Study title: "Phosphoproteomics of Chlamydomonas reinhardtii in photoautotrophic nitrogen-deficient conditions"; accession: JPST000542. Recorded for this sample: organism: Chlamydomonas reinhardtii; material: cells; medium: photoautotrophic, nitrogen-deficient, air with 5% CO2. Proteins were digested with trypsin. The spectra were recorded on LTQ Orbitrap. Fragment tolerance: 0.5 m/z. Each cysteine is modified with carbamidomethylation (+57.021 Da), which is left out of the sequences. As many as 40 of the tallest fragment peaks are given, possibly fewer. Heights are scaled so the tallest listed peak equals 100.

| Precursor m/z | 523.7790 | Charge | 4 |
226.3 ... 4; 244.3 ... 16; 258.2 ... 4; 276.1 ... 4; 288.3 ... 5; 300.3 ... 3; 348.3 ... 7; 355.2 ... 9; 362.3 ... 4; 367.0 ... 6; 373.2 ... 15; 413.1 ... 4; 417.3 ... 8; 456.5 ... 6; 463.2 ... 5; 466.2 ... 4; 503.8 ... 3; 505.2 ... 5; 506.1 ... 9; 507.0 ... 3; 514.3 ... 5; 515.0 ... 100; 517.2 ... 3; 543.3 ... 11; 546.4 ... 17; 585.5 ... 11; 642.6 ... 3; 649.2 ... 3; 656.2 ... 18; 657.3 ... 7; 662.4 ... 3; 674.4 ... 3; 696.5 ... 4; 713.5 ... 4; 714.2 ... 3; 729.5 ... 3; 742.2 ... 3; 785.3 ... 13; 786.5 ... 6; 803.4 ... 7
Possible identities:
1. VGPLVAFVS[Phospho]GGGATGAALAQLR 80%
2. VGPLVAFVSGGGAT[Phospho]GAALAQLR 10%
Precursor neutral mass: 2091.087 Da
What each peak is for the first candidate: y4++ = 244.3, y2 = 288.3, b4 = 367.0, b5 = 466.2, y11-H2O++ or y11-NH3++ = 506.1, y11++ = 515.0, y12++ = 543.3, y15-H3PO4++ or a7 = 656.2, b16-H3PO4++ = 662.4, y16-H3PO4++ = 729.5, b18++ = 803.4